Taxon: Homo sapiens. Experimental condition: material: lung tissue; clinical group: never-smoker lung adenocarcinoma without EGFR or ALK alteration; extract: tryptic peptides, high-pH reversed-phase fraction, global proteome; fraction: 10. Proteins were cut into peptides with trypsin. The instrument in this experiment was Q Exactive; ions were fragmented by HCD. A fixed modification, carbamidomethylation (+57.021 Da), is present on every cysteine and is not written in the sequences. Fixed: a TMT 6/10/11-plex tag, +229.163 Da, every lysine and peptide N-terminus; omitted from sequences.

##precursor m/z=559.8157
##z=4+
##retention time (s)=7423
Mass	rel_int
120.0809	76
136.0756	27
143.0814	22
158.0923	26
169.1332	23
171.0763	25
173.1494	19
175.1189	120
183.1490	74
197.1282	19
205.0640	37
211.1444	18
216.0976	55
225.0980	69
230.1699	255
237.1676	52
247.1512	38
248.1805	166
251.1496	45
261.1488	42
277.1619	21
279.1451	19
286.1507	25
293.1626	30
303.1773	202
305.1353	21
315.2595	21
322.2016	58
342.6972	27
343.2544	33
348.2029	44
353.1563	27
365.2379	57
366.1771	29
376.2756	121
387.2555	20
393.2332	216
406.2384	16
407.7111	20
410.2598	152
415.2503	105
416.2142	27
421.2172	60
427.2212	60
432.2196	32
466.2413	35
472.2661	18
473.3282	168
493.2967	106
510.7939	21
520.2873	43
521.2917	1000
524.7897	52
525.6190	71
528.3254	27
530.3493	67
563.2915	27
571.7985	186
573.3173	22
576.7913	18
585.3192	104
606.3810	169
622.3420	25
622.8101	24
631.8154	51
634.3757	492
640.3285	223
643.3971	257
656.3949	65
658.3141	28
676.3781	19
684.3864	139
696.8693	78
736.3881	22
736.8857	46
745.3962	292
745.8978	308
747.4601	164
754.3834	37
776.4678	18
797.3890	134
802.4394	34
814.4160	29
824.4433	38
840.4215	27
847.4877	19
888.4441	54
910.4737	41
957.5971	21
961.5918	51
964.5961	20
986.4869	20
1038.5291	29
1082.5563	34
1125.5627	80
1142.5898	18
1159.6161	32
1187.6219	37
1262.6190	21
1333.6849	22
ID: YQILPLHSQIPREEQR, 99%
Mods: only the fixed ones; Elemental formula: C97[13C]4H163N28[15N]O28; Calculated monoisotopic mass: 2235.2327 Da; Bond coverage: 11 of 15; Source protein: ATP-dependent RNA helicase A (DHX9, Q08211); Protein's organism: Homo sapiens
Ions assigned:
ion	m/z
Y immonium	136.0756
y1-NH3	158.0923
y1	175.1189
int LP-CO	183.1490
int LP	211.1444
int SQ	216.0976
int HS	225.0980
whole tag	230.1699
int LH	251.1496
y2-NH3	286.1507
y2	303.1773
int PLH	348.2029
int HSQ	353.1563
a1	365.2379
b1	393.2332
y6^2	407.7111
y10^3	427.2212
y3	432.2196
int LHSQ	466.2413
a2	493.2967
b2	521.2917
y9-NH3^2	563.2915
y9^2	571.7985
a3	606.3810
y10-NH3^2	631.8154
b3	634.3757
y10^2	640.3285
int PLHSQI	676.3781
y11^2	696.8693
y12-H2O^2	736.3881
y12-NH3^2	736.8857
y12^2	745.3962
y12^2 isotope	745.8978
b4	747.4601
y6-NH3	797.3890
y6	814.4160
y7-NH3	910.4737
b6	957.5971
y8-NH3	1038.5291
y9-NH3	1125.5627
y9	1142.5898
y10-NH3	1262.6190